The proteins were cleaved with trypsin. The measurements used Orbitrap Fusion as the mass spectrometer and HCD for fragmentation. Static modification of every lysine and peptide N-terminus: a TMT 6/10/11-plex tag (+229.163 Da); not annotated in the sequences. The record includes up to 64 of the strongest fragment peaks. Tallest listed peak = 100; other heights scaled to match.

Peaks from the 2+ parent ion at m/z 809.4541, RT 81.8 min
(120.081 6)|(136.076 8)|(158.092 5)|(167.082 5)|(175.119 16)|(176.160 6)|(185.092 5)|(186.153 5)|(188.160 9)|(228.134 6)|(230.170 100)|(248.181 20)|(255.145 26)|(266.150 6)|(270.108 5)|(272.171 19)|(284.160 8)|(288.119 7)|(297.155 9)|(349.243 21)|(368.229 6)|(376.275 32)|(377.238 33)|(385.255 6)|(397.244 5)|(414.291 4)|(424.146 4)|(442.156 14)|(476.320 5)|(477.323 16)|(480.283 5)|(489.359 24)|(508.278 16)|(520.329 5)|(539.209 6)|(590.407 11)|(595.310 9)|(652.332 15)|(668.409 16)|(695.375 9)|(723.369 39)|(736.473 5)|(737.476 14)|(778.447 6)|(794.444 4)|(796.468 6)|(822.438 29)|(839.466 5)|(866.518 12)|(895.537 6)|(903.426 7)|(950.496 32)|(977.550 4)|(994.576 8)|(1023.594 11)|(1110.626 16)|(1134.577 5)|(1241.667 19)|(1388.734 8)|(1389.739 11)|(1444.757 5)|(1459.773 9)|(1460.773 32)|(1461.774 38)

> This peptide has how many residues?
Number of residues: 13.

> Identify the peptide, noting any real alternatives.
* FMSGAVQPSVLPR | 99%

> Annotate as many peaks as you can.
immonium F: 120.081
y1-NH3: 158.092
internal PS-H2O: 167.082
y1: 175.119
internal PS: 185.092
internal VQ: 228.134
intact tag: 230.170
y2-NH3: 255.145
internal PSV-H2O: 266.150
y2: 272.171
internal PSV: 284.160
a1: 349.243
y3-NH3: 368.229
b1: 377.238
y3: 385.255
internal PSVL: 397.244
a2: 480.283
b2: 508.278
b3: 595.310
b4: 652.332
y6: 668.409
a5: 695.375
b5: 723.369
a6: 794.444
y7: 796.468
b6: 822.438
y8: 895.537
b7: 950.496
y10: 1023.594
y11: 1110.626
b9: 1134.577
y12: 1241.667

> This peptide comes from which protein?
SD07787p (Mipep, Q8T8Q1), residues 200 to 212.